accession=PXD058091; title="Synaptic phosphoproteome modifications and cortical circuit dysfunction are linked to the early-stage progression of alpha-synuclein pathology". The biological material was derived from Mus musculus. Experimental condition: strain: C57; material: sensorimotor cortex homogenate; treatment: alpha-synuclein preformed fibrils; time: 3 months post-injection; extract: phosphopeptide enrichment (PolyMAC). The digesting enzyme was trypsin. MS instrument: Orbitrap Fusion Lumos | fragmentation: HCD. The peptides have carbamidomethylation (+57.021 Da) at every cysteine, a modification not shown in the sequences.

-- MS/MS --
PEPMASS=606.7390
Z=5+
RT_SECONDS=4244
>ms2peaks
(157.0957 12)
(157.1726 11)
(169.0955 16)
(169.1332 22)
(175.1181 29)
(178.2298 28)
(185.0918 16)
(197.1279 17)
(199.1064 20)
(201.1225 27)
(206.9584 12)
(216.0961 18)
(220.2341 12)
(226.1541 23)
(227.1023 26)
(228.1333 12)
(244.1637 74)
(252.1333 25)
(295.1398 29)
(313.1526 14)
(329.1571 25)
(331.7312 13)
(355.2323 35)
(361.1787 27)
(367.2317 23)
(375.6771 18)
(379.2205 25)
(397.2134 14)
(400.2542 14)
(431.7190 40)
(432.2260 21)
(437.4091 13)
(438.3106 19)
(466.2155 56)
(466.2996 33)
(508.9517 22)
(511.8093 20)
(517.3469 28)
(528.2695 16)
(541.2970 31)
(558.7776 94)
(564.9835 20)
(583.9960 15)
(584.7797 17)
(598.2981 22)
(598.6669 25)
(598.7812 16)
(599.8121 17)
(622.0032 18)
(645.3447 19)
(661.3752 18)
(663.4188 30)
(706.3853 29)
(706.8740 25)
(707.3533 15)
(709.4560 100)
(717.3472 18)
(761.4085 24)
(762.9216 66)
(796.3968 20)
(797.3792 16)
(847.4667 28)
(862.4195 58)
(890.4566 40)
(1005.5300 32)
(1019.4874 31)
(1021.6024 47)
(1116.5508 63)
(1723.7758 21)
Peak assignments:
  244.1637 y_2 +PK
  400.2542 y_4 +GV
  709.4560 y_7 +PVL
  355.2323 y_7 2+
  1021.6024 y_10 +PSQ
  329.1571 b_3 +RGD
  466.2155 b_4 +H
  862.4195 b_7 +PWI
  431.7190 b_7 2+
  706.3853 b_12 2+
  762.9216 b_13 2+ +I
  508.9517 b_13 3+
  541.2970 b_14 3+ +P
  564.9835 b_15 3+ +A
  598.6669 b_16 3+ +T
  226.1541 y_2-H2O
  295.1398 int(SQP-H2O)
  313.1526 int(SQP)
  367.2317 int(PVLG)
  466.2996 int(PVLGV)
  663.4188 int(PKPVQI)
Possible identities:
  RGDHPWIPKPVQIPATSQPSQPVLGVPK - 0.90
Elemental formula: C139H221N39O37
Monoisotopic mass: 3028.6611 Da
Error: -0.8 ppm
Matched intensity: 42%
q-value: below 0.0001
Protein: Microtubule-associated protein 6 (Map6, Q7TSJ2)
Measured neutral mass: 3028.659 Da
Order not shown by the fragments: R1-D3, P5-I7, P8-Q12, S17-Q18, P19-Q21, P22-L24, G25-V26, P27-K28